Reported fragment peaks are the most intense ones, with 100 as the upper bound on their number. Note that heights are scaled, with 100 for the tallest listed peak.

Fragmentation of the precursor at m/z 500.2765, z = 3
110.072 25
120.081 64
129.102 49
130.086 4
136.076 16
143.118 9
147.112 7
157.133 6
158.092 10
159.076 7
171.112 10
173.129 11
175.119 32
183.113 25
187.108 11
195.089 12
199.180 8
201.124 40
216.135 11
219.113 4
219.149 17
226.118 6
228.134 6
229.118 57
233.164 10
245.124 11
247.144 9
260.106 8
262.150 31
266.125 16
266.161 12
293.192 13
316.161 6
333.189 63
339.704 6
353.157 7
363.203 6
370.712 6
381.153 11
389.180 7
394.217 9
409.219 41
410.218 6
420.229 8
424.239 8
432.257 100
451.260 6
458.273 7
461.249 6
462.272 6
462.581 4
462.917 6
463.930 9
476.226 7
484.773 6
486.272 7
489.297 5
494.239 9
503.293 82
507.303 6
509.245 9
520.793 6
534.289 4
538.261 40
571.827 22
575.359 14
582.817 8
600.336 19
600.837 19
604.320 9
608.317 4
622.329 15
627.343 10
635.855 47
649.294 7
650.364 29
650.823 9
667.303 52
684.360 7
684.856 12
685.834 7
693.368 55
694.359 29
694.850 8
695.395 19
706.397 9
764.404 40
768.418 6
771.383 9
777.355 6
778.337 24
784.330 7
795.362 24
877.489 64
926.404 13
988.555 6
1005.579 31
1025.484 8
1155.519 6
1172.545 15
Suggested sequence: LDAGHKLNFAVASR
Posterior probability: 99%
Modified residues: none; Formula: C66H107N21O19; Theoretical neutral mass: 1497.8052 Da; Error: +1.6 ppm; Bond coverage: 13 of 13; Taxon: Homo sapiens; Residues whose order the peaks leave open: none
Ions assigned: 110.072: H immonium, 120.081: F immonium, 143.118: internal-AV-CO, 158.092: y(1)-NH3, 159.076: internal-AS, 171.112: internal-AV, 175.119: y(1), 195.089: internal-GH, 201.124: a(2), 219.113: internal-FA, 228.134: internal-LN, 229.118: b(2), 245.124: y(2)-NH3, 262.150: y(2), 266.125: internal-AGH, 266.161: internal-HK, 316.161: y(3)-NH3, 333.189: y(3), 381.153: internal-DAGH, 394.217: internal-AGHK, 424.239: y(12)+++, 432.257: y(4), 462.581: y(13)+++, 476.226: b(5)-H2O, 486.272: y(5)-NH3, 494.239: b(5), 503.293: y(5), 534.289: b(10)++, 571.827: y(10)++, 600.336: y(11)++, 600.837: y(11)++ M+1, 604.320: b(6)-H2O, 622.329: b(6), 627.343: y(12)-NH3++, 635.855: y(12)++, 650.364: y(6), 684.360: y(13)-H2O++, 684.856: y(13)-NH3++, 693.368: y(13)++, 764.404: y(7), 877.489: y(8), 988.555: y(9)-NH3, 1005.579: y(9)

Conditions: Organism of origin: Homo sapiens. Frag. method: HCD.